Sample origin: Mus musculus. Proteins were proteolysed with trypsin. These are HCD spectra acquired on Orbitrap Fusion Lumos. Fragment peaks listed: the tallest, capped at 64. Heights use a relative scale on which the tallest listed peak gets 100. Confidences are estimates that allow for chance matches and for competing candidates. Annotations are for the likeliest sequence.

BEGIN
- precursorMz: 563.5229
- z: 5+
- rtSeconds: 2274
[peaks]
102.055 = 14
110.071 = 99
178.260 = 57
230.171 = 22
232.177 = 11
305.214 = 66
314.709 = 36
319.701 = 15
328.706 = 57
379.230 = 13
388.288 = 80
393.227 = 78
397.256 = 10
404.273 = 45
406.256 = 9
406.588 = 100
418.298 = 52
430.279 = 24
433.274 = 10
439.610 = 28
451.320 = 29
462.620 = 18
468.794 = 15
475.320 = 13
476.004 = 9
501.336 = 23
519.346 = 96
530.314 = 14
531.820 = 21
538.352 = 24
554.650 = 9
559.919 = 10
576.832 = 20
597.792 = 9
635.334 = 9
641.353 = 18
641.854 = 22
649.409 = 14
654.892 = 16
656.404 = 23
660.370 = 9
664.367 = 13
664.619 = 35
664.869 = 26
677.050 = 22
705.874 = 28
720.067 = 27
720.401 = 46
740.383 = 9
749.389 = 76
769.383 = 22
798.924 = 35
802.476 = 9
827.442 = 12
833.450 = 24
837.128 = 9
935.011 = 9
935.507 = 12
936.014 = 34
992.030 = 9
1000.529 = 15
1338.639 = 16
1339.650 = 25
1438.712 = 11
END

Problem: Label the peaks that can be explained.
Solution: 451.32: y1 +K(tmtpro); 538.35: y2 +S; 404.27: y4^2 +LR; 468.79: y5^2 +E; 576.83: y7^2 +SE; 641.35: y8^2 +E; 705.87: y9^2 +E; 749.39: y10^2 +S; 798.92: y11^2 +V; 677.05: y12^3 +K(tmtpro); 720.07: y13^3 +E; 418.30: b1 +(tmtpro)-I; 519.35: b2 +T; 656.40: b3 +H; 328.71: b3^2; 393.23: b4^2 +E; 406.59: b5^3 +K(tmtpro); 439.61: b6^3 +V; 554.65: b9^3 +SEE; 740.38: y10-H2O^2; 501.34: b2-H2O; 319.70: b3-H2O^2; 559.92: precursor-H2O^5; 102.06: E immonium; 110.07: H immonium; 305.21: tag ion; 641.85: y8^2 iso1; 720.40: y13^3 iso1

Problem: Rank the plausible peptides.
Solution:
1) (tmtpro)-ITHEK(tmtpro)VSEESEELRSK(tmtpro) (confident, 99%)

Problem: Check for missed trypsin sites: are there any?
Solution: The enzyme failed to cut after K5 and R14, giving a count of 2.

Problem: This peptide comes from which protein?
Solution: Titin (Ttn, A2ASS6), residues 1991 to 2006.

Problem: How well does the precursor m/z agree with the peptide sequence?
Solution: m/z calculated: 563.5223. Resulting error: +1.0 ppm.